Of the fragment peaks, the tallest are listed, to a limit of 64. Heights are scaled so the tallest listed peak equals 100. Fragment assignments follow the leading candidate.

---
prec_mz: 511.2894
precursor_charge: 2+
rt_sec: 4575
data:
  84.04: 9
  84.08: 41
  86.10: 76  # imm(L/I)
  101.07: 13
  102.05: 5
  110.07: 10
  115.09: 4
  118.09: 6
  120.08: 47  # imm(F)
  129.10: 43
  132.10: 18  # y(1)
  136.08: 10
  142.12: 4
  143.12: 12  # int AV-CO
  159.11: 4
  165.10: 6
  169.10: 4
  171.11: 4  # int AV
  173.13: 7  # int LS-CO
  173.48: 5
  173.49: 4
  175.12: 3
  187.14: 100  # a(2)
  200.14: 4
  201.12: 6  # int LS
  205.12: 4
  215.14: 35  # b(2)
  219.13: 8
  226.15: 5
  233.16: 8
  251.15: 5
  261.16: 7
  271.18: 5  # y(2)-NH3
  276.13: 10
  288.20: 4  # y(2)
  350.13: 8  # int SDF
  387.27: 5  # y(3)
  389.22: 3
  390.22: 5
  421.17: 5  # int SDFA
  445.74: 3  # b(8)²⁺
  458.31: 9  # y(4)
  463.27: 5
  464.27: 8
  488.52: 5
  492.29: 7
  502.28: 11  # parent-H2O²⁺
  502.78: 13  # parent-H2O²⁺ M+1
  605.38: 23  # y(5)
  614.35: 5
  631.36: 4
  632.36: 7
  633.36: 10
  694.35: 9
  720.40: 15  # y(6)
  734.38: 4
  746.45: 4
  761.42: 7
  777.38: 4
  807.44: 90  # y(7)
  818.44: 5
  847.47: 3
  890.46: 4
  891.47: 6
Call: TLSDFAVRL [firm]
Elemental formula: C46H76N12O14 | Backbone bonds with an ion: 7 of 8 | Species: Homo sapiens | Neutral mass: 1020.564 Da | Residues whose order the peaks leave open: T1-L2

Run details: Sample organism: Homo sapiens. Recorded for this sample: run type: fraction series; strain: SK-N-MC expressing HLA-A*02:01; material: cells; health: Ewing sarcoma; treatment: interferon gamma; dose: 100 IU/mL; time: 24 h; extract: HLA class I peptides (bb7.2 immunoprecipitation); fraction: 6. The analysis was done without digesting the sample with a protease. MS2 spectra: HCD, acquired on Orbitrap Fusion.